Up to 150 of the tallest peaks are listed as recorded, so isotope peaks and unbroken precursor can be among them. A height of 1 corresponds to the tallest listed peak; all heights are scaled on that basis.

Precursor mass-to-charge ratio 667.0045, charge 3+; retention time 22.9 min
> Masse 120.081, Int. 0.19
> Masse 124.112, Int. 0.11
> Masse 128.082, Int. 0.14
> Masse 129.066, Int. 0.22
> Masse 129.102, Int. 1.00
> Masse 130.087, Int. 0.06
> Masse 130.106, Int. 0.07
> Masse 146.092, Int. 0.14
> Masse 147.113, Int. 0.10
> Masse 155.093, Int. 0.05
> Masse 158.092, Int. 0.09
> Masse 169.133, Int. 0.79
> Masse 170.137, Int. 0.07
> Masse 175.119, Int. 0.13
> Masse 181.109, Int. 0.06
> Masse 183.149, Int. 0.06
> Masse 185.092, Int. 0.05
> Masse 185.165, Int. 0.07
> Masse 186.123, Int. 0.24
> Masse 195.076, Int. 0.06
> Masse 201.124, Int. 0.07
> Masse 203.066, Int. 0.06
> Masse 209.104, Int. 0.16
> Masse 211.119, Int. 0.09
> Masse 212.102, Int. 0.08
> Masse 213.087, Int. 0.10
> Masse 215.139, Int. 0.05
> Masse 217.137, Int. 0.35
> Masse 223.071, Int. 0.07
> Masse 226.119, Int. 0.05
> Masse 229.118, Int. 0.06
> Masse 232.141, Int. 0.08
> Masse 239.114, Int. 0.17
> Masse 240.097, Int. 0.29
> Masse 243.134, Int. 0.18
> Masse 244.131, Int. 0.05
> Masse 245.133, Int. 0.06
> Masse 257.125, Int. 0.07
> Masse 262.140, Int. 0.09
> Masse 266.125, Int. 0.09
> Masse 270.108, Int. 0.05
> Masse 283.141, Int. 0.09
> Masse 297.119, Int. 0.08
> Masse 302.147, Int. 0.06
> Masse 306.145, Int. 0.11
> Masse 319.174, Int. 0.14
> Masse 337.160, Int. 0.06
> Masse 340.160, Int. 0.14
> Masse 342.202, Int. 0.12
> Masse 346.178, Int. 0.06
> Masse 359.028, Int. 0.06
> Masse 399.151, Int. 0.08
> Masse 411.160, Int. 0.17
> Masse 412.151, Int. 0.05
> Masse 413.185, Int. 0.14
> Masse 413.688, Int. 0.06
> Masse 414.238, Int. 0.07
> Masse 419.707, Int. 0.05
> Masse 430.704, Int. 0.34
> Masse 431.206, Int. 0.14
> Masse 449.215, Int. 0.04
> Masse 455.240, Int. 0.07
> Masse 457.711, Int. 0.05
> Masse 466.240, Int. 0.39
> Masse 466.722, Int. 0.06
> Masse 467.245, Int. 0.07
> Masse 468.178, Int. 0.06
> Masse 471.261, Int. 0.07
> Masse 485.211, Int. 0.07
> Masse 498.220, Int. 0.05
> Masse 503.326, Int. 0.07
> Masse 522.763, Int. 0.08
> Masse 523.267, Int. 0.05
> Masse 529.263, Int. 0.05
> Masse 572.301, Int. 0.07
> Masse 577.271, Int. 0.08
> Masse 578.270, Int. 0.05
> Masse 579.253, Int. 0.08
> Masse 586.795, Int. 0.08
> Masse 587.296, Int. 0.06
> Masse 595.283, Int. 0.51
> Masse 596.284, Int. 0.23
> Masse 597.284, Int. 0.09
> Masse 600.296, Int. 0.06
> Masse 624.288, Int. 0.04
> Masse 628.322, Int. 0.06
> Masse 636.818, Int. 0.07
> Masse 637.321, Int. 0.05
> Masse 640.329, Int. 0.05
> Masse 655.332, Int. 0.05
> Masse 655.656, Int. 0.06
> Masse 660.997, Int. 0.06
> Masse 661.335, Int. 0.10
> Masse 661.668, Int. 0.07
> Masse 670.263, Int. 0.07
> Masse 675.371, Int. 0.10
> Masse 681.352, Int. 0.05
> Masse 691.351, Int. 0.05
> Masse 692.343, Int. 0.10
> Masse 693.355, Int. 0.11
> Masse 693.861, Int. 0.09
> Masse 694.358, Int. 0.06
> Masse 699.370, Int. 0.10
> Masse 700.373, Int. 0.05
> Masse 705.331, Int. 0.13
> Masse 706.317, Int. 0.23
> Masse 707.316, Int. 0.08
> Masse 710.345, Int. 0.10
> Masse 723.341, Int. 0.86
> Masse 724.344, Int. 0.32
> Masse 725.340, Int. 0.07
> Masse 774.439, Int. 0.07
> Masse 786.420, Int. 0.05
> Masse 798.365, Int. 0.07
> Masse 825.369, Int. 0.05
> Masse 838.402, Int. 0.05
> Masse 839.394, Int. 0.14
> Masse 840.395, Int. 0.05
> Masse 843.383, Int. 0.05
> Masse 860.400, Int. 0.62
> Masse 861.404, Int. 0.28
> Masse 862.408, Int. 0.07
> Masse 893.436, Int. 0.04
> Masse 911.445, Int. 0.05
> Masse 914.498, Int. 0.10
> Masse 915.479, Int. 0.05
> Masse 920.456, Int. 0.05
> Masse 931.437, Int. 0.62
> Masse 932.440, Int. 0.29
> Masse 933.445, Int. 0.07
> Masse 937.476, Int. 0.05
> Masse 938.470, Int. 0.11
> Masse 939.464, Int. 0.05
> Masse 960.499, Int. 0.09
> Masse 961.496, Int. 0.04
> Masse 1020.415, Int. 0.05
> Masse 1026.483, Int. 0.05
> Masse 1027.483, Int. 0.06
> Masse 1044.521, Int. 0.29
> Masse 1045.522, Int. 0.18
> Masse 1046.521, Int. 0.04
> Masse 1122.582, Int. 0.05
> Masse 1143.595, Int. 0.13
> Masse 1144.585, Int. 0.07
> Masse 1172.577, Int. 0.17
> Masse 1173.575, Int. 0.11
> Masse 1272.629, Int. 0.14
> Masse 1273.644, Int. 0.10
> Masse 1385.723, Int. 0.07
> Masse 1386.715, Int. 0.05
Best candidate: QQGDGKIEVIAHQEFSGR
Confidence: 99%
Modified residues: none; Molecular formula: C85H135N27O29; Error: -0.1 ppm; Bond coverage: 13 of 17; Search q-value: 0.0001; Measured neutral mass: 1997.992 Da; Cleavage: one end was not made by the enzyme; Order taken from the database: G3-K6
Assigned peaks: 120.081 immonium F, 158.092 y1-NH3, 175.119 y1, 181.109 internal AH-CO, 186.123 internal GK, 201.124 internal EV-CO, 209.104 internal AH, 215.139 internal IE-CO, 229.118 internal EV, 232.141 y2, 239.114 b2-H2O, 240.097 b2-NH3, 243.134 internal IE, 257.125 b2, 266.125 internal HQ, 297.119 b3-NH3, 302.147 y3-NH3, 319.174 y3, 337.160 internal AHQ, 342.202 internal IEV, 411.160 b4-H2O, 412.151 b4-NH3, 419.707 b8-H2O 2+, 430.704 y7 2+, 431.206 y7 2+ isotope, 449.215 y4-NH3, 457.711 y8-NH3 2+, 466.240 y4, 467.245 y4 isotope, 468.178 b5-H2O, 522.763 y9 2+, 523.267 y9 2+ isotope, 572.301 y10 2+, 577.271 y5-H2O, 578.270 y5-H2O isotope, 595.283 y5, 596.284 y5 isotope, 597.284 y5 2nd isotope, 636.818 y11 2+, 637.321 y11 2+ isotope, 660.997 precursor-H2O 3+, 661.335 precursor-NH3 3+, 661.668 precursor-NH3 3+ isotope, 693.355 y12 2+, 693.861 y12 2+ isotope, 694.358 y12 2+ 2nd isotope, 705.331 y6-H2O, 706.317 y6-NH3, 707.316 y6-NH3 isotope, 710.345 b7-NH3, 723.341 y6, 724.344 y6 isotope, 838.402 b8-H2O, 839.394 b8-NH3, 840.395 b8-NH3 isotope, 843.383 y7-NH3, 860.400 y7, 861.404 y7 isotope, 862.408 y7 2nd isotope, 931.437 y8, 932.440 y8 isotope, 933.445 y8 2nd isotope, 937.476 b9-H2O, 1044.521 y9, 1045.522 y9 isotope, 1046.521 y9 2nd isotope, 1122.582 b11-NH3, 1143.595 y10, 1272.629 y11, 1385.723 y12, 1386.715 y12 isotope

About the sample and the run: Conditions of this sample: organism: Alternaria alternata; material: resting conidia. Proteins were cut into peptides with trypsin. The instrument used was Q Exactive.